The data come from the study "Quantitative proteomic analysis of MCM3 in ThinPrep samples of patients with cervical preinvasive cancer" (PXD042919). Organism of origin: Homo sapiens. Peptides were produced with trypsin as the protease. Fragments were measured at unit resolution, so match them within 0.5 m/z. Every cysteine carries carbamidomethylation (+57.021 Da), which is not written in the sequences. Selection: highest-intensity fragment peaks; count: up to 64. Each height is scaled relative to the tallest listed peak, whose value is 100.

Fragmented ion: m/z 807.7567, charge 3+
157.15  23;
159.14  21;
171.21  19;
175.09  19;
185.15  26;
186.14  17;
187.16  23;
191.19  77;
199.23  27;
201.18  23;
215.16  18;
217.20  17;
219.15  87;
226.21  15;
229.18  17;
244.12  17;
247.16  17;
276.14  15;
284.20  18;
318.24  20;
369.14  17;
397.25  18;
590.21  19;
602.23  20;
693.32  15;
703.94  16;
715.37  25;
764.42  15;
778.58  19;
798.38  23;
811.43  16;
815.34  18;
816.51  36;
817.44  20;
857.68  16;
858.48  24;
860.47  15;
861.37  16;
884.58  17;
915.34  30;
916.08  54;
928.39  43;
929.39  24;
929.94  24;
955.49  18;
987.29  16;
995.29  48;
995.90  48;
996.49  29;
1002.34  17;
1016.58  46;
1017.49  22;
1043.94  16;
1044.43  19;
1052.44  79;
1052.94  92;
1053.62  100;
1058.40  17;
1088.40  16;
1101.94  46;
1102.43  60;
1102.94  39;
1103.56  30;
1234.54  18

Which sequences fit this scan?
AFVNCDENSRLVSLTLNLVTR
Match probability: 0.99

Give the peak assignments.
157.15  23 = y1-H2O;
159.14  21 = none;
171.21  19 = none;
175.09  19 = y1;
185.15  26 = none;
186.14  17 = none;
187.16  23 = none;
191.19  77 = a2;
199.23  27 = none;
201.18  23 = b2-H2O;
215.16  18 = none;
217.20  17 = none;
219.15  87 = b2;
226.21  15 = none;
229.18  17 = none;
244.12  17 = none;
247.16  17 = none;
276.14  15 = y2;
284.20  18 = none;
318.24  20 = b3;
369.14  17 = none;
397.25  18 = none;
590.21  19 = none;
602.23  20 = y5;
693.32  15 = y12²⁺;
703.94  16 = none;
715.37  25 = y6;
764.42  15 = none;
778.58  19 = none;
798.38  23 = y7-H2O;
811.43  16 = none;
815.34  18 = none;
816.51  36 = y7;
817.44  20 = y7+i;
857.68  16 = none;
858.48  24 = y15²⁺;
860.47  15 = none;
861.37  16 = none;
884.58  17 = none;
915.34  30 = none;
916.08  54 = none;
928.39  43 = none;
929.39  24 = none;
929.94  24 = none;
955.49  18 = none;
987.29  16 = none;
995.29  48 = y17²⁺;
995.90  48 = none;
996.49  29 = none;
1002.34  17 = none;
1016.58  46 = y9;
1017.49  22 = y9+i;
1043.94  16 = none;
1044.43  19 = none;
1052.44  79 = none;
1052.94  92 = y18²⁺;
1053.62  100 = none;
1058.40  17 = none;
1088.40  16 = none;
1101.94  46 = none;
1102.43  60 = y19²⁺;
1102.94  39 = none;
1103.56  30 = none;
1234.54  18 = none

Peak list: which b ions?
b2 and b3.

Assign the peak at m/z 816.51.
The peak at m/z 816.51 belongs to y7, i.e. the last 7 residues (TLNLVTR), charge 1+.